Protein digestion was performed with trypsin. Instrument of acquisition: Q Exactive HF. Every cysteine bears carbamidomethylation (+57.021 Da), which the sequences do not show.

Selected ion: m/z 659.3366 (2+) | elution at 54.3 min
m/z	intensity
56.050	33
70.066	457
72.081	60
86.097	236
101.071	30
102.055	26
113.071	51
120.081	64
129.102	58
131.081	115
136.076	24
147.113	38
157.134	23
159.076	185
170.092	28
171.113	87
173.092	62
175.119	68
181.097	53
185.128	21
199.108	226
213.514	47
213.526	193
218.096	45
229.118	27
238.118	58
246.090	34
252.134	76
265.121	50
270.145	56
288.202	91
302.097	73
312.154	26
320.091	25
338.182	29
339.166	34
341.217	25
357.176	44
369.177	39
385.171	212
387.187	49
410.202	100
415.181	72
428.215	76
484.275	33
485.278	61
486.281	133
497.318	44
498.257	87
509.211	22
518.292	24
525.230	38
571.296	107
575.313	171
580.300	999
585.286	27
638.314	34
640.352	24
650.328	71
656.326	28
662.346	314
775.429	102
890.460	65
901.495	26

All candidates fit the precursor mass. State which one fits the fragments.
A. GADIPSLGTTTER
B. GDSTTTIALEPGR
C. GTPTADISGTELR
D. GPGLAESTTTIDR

C fits best. Tally of matched b and y ions: 2 for A, 1 for B, 12 for C and 1 for D.

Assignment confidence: 99%
Annotated peaks: 70.066 is Imm-P, 86.097 is Imm-L/I, 102.055 is Imm-E, 131.081 is a2, 159.076 is b2, 171.113 is int TP-CO, 173.092 is int TA, 175.119 is y1, 181.097 is int TP-H2O, 199.108 is int TP, 229.118 is int DI, 238.118 is b3-H2O, 252.134 is int PTA-H2O, 270.145 is int PTA, 288.202 is y2, 339.166 is b4-H2O, 357.176 is b4, 385.171 is int PTAD, 387.187 is int ADIS, 410.202 is b5-H2O, 428.215 is b5, 498.257 is int PTADI, 518.292 is y4, 525.230 is b6-H2O, 571.296 is y11-H2O++, 575.313 is y5, 580.300 is y11++, 585.286 is int PTADIS, 638.314 is b7-H2O, 650.328 is prec-H2O++, 656.326 is b7, 662.346 is y6, 775.429 is y7, 890.460 is y8